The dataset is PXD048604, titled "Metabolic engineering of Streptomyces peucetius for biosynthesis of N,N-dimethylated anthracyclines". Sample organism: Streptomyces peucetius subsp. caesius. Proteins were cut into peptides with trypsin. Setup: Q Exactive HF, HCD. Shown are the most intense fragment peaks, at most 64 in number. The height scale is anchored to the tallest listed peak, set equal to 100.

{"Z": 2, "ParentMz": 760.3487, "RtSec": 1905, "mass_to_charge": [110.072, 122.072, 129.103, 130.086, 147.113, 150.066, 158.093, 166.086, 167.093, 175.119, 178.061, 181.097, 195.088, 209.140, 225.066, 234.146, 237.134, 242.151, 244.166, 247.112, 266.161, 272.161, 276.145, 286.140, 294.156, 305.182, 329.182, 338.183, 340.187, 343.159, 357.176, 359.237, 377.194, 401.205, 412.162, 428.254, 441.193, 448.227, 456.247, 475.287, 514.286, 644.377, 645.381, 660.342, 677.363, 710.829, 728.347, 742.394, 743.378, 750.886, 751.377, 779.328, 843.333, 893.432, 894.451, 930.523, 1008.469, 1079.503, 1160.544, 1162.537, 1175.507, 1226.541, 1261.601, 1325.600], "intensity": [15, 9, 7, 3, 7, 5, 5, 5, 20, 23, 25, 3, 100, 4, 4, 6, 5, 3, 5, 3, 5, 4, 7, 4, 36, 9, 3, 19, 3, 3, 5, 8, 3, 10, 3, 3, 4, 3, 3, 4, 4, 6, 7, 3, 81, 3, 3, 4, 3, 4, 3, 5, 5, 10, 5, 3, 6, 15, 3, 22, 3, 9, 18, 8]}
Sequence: GHVM(+15.99)ADTDPLEYR (prob. 0.99)
Modified residues: oxidation on M4 | Precursor error: +3.7 ppm | Share of listed intensity explained: 70% | Cleavages seen: 8 of 12 | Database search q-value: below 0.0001 | Measured neutral mass: 1518.683 Da | Residues the ladder does not order: G1-H2, T7-D8, P9-E11
Explained peaks:
195.088  b2+
677.363  y5+
294.156  b3+
175.119  y1+
1162.537  y10-CH4SO+
167.093  a2+
338.183  y2+
1261.601  y11-CH4SO+
1079.503  y9+
110.072  imm(H)
893.432  y7+
1226.541  y10+
1325.600  y11+
276.145  b3-H2O+
1008.469  y8+
843.333  b8+
158.093  y1-NH3+
779.328  b8-CH4SO+
237.134  internal HV
266.161  a3+
209.140  internal HV-CO
441.193  b4+
377.194  b4-CH4SO+
247.112  internal VM(+15.99)
340.187  internal PLE
728.347  prec-CH4SO++
660.342  y5-NH3+